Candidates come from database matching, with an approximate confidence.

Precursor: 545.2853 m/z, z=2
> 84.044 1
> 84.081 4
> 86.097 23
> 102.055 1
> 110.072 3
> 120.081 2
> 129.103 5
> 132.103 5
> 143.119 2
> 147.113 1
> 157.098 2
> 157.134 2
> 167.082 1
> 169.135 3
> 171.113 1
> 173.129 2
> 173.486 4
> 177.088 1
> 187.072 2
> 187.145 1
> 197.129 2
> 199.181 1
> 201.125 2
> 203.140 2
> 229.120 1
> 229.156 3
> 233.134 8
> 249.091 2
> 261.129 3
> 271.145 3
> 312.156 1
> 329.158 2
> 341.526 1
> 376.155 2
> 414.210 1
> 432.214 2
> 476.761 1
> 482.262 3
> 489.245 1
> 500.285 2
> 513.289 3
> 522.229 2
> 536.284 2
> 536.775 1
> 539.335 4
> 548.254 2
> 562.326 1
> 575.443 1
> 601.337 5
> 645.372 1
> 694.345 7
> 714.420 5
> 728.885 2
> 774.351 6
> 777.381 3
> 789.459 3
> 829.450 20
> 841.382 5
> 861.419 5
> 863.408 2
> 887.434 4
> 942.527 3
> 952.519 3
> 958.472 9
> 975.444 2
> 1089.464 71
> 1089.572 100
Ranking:
* M[+15.9949]LDITRDPL - 0.99
Modified residues: oxidation on M1
Monoisotopic mass: 1088.5536 Da
Precursor error: +2.2 ppm
Matched intensity: 53%
Bond coverage: 7 of 8
Species: Homo sapiens
Assignments: 86.097 (imm L/I); 132.103 (y1); 197.129 (b2-CH4SO); 229.156 (y2); 233.134 (a2); 261.129 (b2); 312.156 (b3-CH4SO); 376.155 (b3); 489.245 (b4); 500.285 (y4); 513.289 (precursor-CH4SO++); 536.284 (precursor-H2O++); 536.775 (precursor-NH3++); 601.337 (y5); 714.420 (y6); 829.450 (y7); 861.419 (b7); 942.527 (y8); 958.472 (b8); 1089.572 (precursor)

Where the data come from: The sample was sourced from Homo sapiens. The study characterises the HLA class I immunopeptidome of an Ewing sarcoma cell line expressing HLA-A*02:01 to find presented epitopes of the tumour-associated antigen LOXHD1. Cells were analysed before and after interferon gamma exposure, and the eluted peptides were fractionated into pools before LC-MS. Conditions of this sample: run type: fraction series; strain: SK-N-MC expressing HLA-A*02:01; material: cells; health: Ewing sarcoma; treatment: untreated; extract: HLA class I peptides (bb7.2 immunoprecipitation); fraction: 4. No protease was added before measurement. The peptides were measured on Orbitrap Fusion.